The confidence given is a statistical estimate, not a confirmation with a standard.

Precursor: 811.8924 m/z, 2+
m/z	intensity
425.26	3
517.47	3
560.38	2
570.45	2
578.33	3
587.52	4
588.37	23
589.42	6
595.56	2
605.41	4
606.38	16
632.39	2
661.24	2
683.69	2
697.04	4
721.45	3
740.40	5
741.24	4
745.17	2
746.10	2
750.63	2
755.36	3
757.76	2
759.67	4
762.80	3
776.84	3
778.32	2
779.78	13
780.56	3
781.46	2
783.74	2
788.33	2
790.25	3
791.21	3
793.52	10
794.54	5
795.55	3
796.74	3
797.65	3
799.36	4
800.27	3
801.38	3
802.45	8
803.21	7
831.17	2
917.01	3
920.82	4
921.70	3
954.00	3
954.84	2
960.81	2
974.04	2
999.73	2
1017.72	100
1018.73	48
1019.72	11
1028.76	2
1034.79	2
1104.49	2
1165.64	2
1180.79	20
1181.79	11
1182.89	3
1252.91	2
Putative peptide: AAN[+0.9840]GGAYPPDLSLM[+15.9949]TK, more likely than not
Neutral mass: 1621.770 Da
Peaks accounted for: b6-H2O 425.26, b7-H2O 588.37, y5 595.56, b7 606.38, y9-H2O 999.73, y9 1017.72, y9 isotope 1018.73, b11 1028.76, y10 1180.79, y10 isotope 1181.79

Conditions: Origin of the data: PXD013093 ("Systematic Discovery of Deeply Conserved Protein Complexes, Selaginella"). Source species: Selaginella moellendorffii. Experimental condition: run type: fraction series; material: green tissue; extract: native protein extract, size exclusion chromatography; fraction: SEC fraction 05. Proteins were proteolysed with trypsin. Measured on Orbitrap Fusion Lumos. Low-resolution MS/MS; allow 0.5 m/z on fragment masses.